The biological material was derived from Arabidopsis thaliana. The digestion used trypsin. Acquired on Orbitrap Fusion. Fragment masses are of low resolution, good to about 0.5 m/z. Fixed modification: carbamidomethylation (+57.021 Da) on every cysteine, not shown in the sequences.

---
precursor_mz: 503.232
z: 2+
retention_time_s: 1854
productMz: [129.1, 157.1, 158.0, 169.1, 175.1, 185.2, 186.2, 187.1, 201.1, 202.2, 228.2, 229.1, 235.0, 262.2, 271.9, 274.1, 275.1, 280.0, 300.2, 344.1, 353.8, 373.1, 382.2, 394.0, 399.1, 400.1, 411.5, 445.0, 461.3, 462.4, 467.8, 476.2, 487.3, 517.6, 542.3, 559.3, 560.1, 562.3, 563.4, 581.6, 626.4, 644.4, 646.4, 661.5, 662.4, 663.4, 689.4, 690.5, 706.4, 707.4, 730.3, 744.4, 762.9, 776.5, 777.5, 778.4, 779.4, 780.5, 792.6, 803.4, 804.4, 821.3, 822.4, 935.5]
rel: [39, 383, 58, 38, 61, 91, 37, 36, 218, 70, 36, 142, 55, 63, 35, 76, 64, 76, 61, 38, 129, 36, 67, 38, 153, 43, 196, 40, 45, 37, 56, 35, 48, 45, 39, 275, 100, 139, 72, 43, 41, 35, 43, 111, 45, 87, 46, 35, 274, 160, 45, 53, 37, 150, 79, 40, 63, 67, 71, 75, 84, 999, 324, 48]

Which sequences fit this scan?
ALDFCHSR [very high]

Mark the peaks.
175.1: y1, 262.2: y2, 399.1: y3, 559.3: y4, 706.4: y5, 353.8: y5 2+, 821.3: y6, 411.5: y6 2+, 185.2: b2, 300.2: b3, 744.4: b6, 382.2: y3-NH3, 542.3: y4-NH3, 804.4: y6-NH3, 157.1: a2 or y1-H2O, 400.1: y3 iso1, 560.1: y4 iso1, 707.4: y5 iso1, 822.4: y6 iso1